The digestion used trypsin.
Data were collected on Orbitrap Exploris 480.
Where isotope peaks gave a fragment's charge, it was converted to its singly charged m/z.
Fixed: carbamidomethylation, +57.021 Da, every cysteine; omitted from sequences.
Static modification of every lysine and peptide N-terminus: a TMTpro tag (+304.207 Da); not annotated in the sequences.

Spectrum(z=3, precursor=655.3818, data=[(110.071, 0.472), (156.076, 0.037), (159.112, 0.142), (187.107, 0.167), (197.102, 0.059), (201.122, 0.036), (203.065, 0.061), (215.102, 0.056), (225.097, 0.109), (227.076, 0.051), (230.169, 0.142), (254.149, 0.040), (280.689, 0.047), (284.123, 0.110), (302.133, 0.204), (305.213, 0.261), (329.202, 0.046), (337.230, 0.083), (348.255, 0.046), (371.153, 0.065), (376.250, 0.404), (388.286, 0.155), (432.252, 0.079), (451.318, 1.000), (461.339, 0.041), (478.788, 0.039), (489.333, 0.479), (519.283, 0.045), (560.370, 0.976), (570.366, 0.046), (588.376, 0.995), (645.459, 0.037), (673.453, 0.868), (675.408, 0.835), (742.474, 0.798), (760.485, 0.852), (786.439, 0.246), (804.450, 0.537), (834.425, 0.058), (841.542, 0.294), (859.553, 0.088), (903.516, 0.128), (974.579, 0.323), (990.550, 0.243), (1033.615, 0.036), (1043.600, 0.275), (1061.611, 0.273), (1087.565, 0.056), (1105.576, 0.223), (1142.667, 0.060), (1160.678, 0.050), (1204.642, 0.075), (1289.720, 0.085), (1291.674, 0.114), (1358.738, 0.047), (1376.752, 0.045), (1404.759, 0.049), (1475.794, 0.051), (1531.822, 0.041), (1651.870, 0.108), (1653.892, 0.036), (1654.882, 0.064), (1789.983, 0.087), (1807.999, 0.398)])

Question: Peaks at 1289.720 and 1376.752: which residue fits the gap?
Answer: The two peaks differ by 87.032; this matches serine (S), residue mass 87.032.

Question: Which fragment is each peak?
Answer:
451.318 → y1 +K
588.376 → y2 +H
675.408 → y3 +S
804.450 → y4 +E
903.516 → y5 +V
990.550 → y6 +S
1105.576 → y7 +D
1204.642 → y8 +V
1291.674 → y9 +S
1404.759 → y10 +L
1475.794 → y11 +A
376.250 → b1 +A
489.333 → b2 +I
560.370 → b3 +A
673.453 → b4 +L
760.485 → b5 +S
859.553 → b6 +V
974.579 → b7 +D
1061.611 → b8 +S
1160.678 → b9 +V
1289.720 → b10 +E
1376.752 → b11 +S
570.366 → y2-18
329.202 → y3-18^2+
786.439 → y4-18
1087.565 → y7-18
742.474 → b5-18
841.542 → b6-18
1043.600 → b8-18
1142.667 → b9-18
1358.738 → b11-18
348.255 → a1
461.339 → a2
645.459 → a4
1033.615 → a8
159.112 → int. SV-28
187.107 → int. SV
197.102 → int. SH-28
201.122 → int. LS
203.065 → int. DS
215.102 → int. VD
225.097 → int. SH
284.123 → int. SVD-18
302.133 → int. SVD
110.071 → H immonium
305.213 → tag ion

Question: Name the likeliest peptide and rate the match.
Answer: AIALSVDSVESHK - high